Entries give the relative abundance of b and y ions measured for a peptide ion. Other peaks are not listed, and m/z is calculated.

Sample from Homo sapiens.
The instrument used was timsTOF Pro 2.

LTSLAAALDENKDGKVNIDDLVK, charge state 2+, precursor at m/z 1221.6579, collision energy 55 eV
589.319  7754 <y5>
628.366  10000 <b7>
702.403  4695 <y6>
741.451  7349 <b8>
856.477  4082 <b9>
985.520  7451 <b10>
1043.609  919 <y9>
1100.631  7451 <y10>
1343.753  919 <y12>

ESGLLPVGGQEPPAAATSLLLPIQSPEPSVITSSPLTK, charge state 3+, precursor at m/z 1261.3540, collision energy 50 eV
458.297  2500 <y4>
500.271  4114 <b5>
733.409  4114 <y7>
753.414  2178 <b8>
785.920  6450 <y15(2+)>
810.436  4758 <b9>
846.493  4919 <y8>
890.988  10000 <y17(2+)>
947.530  3547 <y18(2+)>
1067.537  8145 <b11>
1258.689  6934 <y12>
1261.210  6211 <y25(2+)>
1332.679  806 <b14>
1355.742  5728 <y13>
1575.801  4839 <b17>
1662.833  726 <b18>

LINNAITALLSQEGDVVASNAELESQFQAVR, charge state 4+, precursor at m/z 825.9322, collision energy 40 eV
345.224  4062 <y3>
455.261  6406 <b4>
526.298  6328 <b5>
620.352  4688 <y5>
639.382  6641 <b6>
740.430  4141 <b7>
748.410  5078 <y6>
811.467  5000 <b8>
835.442  5000 <y7>
874.452  6016 <y16(2+)>
924.551  5859 <b9>
960.477  781 <y18(2+)>
964.485  10000 <y8>
1037.635  2656 <b10>
1077.569  5781 <y9>
1206.611  3984 <y10>
1478.723  3047 <y13>

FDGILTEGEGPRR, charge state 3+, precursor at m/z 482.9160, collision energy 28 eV
243.151  2424 <y4(2+)>
263.103  917 <b2>
320.124  2390 <b3>
336.183  1137 <y6(2+)>
400.704  986 <y7(2+)>
433.208  336 <b4>
451.228  1694 <y8(2+)>
485.294  1218 <y4>
507.770  10000 <y9(2+)>
546.292  511 <b5>
564.312  1600 <y10(2+)>
592.823  5288 <y11(2+)>
614.337  731 <y5>
647.340  823 <b6>
650.336  1798 <y12(2+)>
671.358  487 <y6>
800.401  696 <y7>
833.404  882 <b8>
901.449  511 <y8>
962.447  615 <b9>
1014.533  626 <y9>

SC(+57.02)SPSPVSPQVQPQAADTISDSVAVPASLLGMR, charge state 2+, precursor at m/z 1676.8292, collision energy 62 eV
363.181  5806 <y3>
476.265  4336 <y4>
676.381  5386 <y6>
715.308  10000 <b7>
802.340  5522 <b8>
844.471  4055 <y8>
943.539  4407 <y9>
1014.576  2656 <y10>
1126.520  4475 <b11>
1254.578  3916 <b12>
1315.704  629 <y13>

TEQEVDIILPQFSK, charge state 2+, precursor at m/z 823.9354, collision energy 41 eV
231.098  1243 <b2>
359.156  6016 <b3>
381.213  1638 <y3>
488.199  5059 <b4>
509.272  2006 <y4>
587.267  3135 <b5>
606.325  10000 <y5>
702.294  2062 <b6>
719.409  4604 <y6>
815.378  1497 <b7>
832.493  5083 <y7>
928.462  3164 <b8>
945.577  3530 <y8>
1041.546  1978 <b9>
1060.604  876 <y9>
1159.672  2175 <y10>
1288.715  2825 <y11>
1416.773  1752 <y12>

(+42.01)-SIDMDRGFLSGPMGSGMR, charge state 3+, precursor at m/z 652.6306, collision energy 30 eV
243.134  4092 <b2>
358.161  4895 <b3>
489.201  4177 <b4>
496.736  3081 <y10(2+)>
598.781  2700 <y12(2+)>
799.865  2954 <y15(2+)>
817.351  3250 <b7>
825.866  4558 <b16(2+)>
857.379  5825 <y16(2+)>
913.921  10000 <y17(2+)>
1196.555  2786 <y12>
1467.683  1140 <y14>

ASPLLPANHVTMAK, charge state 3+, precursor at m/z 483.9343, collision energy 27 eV
349.190  5190 <y3>
400.708  3713 <y7(2+)>
436.226  4810 <y8(2+)>
450.238  4666 <y4>
484.753  6382 <y9(2+)>
541.295  10000 <y10(2+)>
549.307  3904 <y5>
551.306  1809 <b11(2+)>
597.837  6143 <y11(2+)>
646.363  4094 <y12(2+)>
686.365  3381 <y6>
800.408  4475 <y7>
871.445  3904 <y8>
968.498  5049 <y9>
1081.582  2761 <y10>
1194.666  3237 <y11>

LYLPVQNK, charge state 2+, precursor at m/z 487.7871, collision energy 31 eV
261.156  919 <y2>
277.155  817 <b2>
390.239  1113 <b3>
487.292  92 <b4>
585.336  1134 <y5>
586.360  623 <b5>
698.420  10000 <y6>
714.419  960 <b6>

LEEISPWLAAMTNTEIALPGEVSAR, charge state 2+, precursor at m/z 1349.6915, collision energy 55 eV
372.177  9458 <b3>
572.293  4673 <b5>
715.373  9238 <y7>
828.457  6631 <y8>
899.495  3696 <y9>
968.509  9023 <b8>
1012.579  6304 <y10>
1039.546  7173 <b9>
1110.583  10000 <b10>
1141.621  8589 <y11>
1241.623  5107 <b11>
1356.712  3914 <y13>
1659.837  4238 <y16>

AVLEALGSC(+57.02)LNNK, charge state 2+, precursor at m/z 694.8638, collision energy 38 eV
284.197  1526 <b3>
375.199  1742 <y3>
413.239  2798 <b4>
484.277  1722 <b5>
488.283  1526 <y4>
597.361  920 <b6>
648.313  1037 <y5>
654.382  861 <b7>
735.345  1331 <y6>
741.414  665 <b8>
792.367  10000 <y7>
901.445  783 <b9>
905.451  9941 <y8>
976.488  2798 <y9>
1014.529  1292 <b10>
1105.531  4226 <y10>
1218.615  2113 <y11>

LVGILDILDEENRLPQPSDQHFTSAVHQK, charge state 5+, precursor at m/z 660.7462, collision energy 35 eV
270.181  2729 <b3>
275.171  6040 <y2>
383.265  3857 <b4>
412.230  3481 <y3>
459.246  2969 <y8(2+)>
496.349  2661 <b5>
511.299  2423 <y4>
527.775  9863 <y9(2+)>
582.336  3242 <y5>
591.804  3311 <y10(2+)>
611.376  3071 <b6>
649.318  2969 <y11(2+)>
669.368  3892 <y6>
692.834  3276 <y12(2+)>
724.460  3140 <b7>
740.904  3242 <b13(2+)>
741.360  10000 <y13(2+)>
770.416  5083 <y7>
837.544  2389 <b8>
853.916  2729 <y15(2+)>
917.484  2048 <y8>
952.571  1399 <b9>
988.508  2661 <y17(2+)>
1045.530  3447 <y18(2+)>
1054.543  3960 <y9>
1081.614  1399 <b10>
1232.086  2048 <y21(2+)>
1265.651  751 <b22(2+)>
1297.628  2866 <y11>
1324.699  1672 <b12>
1481.713  2969 <y13>

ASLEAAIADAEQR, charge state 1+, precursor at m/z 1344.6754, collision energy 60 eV
503.257  10000 <y4>
618.284  8706 <y5>
689.321  7593 <y6>
802.405  3704 <y7>
842.425  6206 <b9>
944.480  5742 <y9>
1170.564  3611 <b12>